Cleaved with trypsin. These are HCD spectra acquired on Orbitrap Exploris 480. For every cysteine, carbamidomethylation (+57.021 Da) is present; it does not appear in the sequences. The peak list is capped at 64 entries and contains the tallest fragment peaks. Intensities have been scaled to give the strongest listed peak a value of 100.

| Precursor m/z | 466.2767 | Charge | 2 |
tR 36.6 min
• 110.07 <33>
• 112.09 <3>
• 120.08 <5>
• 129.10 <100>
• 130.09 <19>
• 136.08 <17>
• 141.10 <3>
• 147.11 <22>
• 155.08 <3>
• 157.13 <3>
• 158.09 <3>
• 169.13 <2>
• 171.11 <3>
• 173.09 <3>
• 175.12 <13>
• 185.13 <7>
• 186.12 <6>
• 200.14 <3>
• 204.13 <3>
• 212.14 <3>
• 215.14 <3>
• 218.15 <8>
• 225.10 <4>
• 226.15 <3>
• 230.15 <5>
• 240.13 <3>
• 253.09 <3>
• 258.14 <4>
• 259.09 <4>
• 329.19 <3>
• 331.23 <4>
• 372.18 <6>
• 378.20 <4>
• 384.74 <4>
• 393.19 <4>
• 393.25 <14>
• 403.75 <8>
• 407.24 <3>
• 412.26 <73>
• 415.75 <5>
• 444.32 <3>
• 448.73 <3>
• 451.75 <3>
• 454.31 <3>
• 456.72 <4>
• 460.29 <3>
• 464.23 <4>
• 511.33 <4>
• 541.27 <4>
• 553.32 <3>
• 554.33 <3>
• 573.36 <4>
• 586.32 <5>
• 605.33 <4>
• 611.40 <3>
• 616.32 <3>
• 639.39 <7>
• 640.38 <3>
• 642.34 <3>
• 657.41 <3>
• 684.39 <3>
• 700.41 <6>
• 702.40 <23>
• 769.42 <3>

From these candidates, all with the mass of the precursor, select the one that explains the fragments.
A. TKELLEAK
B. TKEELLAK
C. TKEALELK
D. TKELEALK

(B)

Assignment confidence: near certain
Assigned peaks: 147.11 (y1 +K), 218.15 (y2 +A), 331.23 (y3 +L), 444.32 (y4 +L), 573.36 (y5 +E), 702.40 (y6 +E), 415.75 (y7++ +K), 230.15 (b2 +TK), 129.10 (y1-H2O), 130.09 (y1-NH3), 200.14 (y2-H2O), 684.39 (y6-H2O), 407.24 (y7-NH3++), 212.14 (b2-H2O)